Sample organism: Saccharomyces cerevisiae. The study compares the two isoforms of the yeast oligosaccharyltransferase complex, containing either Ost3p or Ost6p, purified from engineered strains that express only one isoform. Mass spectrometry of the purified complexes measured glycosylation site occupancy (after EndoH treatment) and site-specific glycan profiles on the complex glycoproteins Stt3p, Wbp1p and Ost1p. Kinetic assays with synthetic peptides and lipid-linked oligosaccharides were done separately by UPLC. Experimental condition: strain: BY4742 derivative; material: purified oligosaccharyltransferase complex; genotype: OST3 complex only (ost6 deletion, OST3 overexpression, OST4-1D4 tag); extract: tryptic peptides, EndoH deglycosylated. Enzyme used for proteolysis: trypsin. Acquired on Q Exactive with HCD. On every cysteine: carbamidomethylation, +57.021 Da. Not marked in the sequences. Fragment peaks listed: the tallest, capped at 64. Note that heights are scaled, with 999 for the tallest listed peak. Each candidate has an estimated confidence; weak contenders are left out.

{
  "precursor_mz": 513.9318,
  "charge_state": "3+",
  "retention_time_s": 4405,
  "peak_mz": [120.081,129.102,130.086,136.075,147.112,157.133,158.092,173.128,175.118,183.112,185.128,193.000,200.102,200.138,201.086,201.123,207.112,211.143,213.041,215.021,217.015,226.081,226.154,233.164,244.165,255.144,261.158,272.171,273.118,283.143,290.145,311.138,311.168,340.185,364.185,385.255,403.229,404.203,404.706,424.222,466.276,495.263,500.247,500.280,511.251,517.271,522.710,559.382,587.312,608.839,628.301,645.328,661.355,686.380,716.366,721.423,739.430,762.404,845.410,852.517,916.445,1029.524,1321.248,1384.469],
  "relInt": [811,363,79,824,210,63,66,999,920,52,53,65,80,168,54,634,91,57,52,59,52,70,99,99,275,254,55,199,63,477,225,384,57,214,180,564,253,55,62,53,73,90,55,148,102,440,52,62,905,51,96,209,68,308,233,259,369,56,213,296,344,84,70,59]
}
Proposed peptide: SIYFIAEAQNIDR - 99%
Modifications: none
Monoisotopic mass: 1538.7729 Da
Bond coverage: 11 of 12
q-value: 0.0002
Taxon: Saccharomyces cerevisiae
Precursor neutral mass: 1538.774 Da
Fragment assignments:
173.128,a2+
175.118,y1+
136.075,immonium Y
120.081,immonium F
201.123,b2+
283.143,YF-CO internal
517.271,y4+
311.138,YF internal
916.445,y8+
403.229,y3+
716.366,y6+
290.145,y2+
845.410,y7+
645.328,y5+
364.185,b3+
511.251,b4+
233.164,FI-CO internal
628.301,y5-NH3+
1029.524,y9+
200.102,AQ internal
158.092,y1-NH3+
157.133,IA-CO internal
273.118,y2-NH3+
261.158,FI internal
500.247,y4-NH3+
201.086,AE internal
185.128,IA internal
424.222,IYF internal
183.112,b2-H2O+
Apparently also in the isolation window: KPIEIASLVSDIPR, 3+, precursor 513.30. Ions: b2+ 226.154, y2+ 272.171, y3+ 385.255, y4+ 500.280, y5+ 587.312, y6+ 686.380, b7+ 739.430, b8+ 852.517